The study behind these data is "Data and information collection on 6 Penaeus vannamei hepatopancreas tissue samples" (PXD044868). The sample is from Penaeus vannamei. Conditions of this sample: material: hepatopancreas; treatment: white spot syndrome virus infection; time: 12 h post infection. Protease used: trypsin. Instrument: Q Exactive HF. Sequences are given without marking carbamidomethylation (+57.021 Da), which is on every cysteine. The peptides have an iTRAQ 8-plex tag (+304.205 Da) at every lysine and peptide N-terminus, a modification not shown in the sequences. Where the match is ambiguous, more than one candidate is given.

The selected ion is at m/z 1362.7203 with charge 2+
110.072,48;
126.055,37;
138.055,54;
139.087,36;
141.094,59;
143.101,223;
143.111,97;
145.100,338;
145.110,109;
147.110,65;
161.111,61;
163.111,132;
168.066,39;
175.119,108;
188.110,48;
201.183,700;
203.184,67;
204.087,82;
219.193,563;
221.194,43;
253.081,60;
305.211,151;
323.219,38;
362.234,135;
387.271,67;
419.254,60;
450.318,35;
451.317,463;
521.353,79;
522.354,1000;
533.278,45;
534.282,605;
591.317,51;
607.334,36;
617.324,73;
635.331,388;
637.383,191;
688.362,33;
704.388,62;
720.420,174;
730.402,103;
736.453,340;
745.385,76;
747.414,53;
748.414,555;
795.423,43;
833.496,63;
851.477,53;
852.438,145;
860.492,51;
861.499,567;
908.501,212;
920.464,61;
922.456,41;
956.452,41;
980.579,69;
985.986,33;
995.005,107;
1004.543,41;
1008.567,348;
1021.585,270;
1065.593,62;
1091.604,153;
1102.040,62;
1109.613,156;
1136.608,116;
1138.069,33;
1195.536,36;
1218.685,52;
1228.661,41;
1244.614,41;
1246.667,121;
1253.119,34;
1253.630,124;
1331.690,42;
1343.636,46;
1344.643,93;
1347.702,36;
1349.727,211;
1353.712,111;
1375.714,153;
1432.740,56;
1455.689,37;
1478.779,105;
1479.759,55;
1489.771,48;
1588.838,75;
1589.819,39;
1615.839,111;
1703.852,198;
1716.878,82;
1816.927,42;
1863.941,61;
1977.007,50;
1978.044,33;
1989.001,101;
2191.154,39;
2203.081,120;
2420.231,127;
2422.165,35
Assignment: GGDTILFTHEGGVDIGDVDAK
Certainty: 99%
Other candidates: -
Modified residues: only the fixed ones
Calculated monoisotopic mass: 2723.4227 Da
Error: +1.2 ppm
Bonds covered: 20 of 20
Protein match: ATP citrate synthase (C7M84_016871, A0A3R7PAD7)
Residues: 34-54
Protein's organism: Penaeus vannamei
Order not fixed by the main ion series: none
Fragment assignments:
  110.072 immonium H
  305.211 intact tag
  362.234 b1
  419.254 b2
  451.317 y1
  522.354 y2
  534.282 b3
  607.334 a4
  617.324 b4-H2O
  635.331 b4
  637.383 y3
  688.362 b10++
  720.420 a5
  730.402 b5-H2O
  736.453 y4
  745.385 b12++
  748.414 b5
  851.477 y5
  852.438 b14++
  861.499 b6
  908.501 y6
  980.579 a7
  985.986 b17-H2O++
  995.005 b17++
  1008.567 b7
  1021.585 y7
  1091.604 b8-H2O
  1102.040 b19++
  1109.613 b8
  1136.608 y8
  1218.685 a9
  1228.661 b9-H2O
  1246.667 b9
  1349.727 y11
  1353.712 parent-H2O++
  1375.714 b10
  1432.740 b11
  1478.779 y12
  1489.771 b12
  1588.838 b13
  1615.839 y13
  1703.852 b14
  1716.878 y14
  1816.927 b15
  1863.941 y15
  1977.007 y16
  1989.001 b17
  2191.154 y18
  2203.081 b19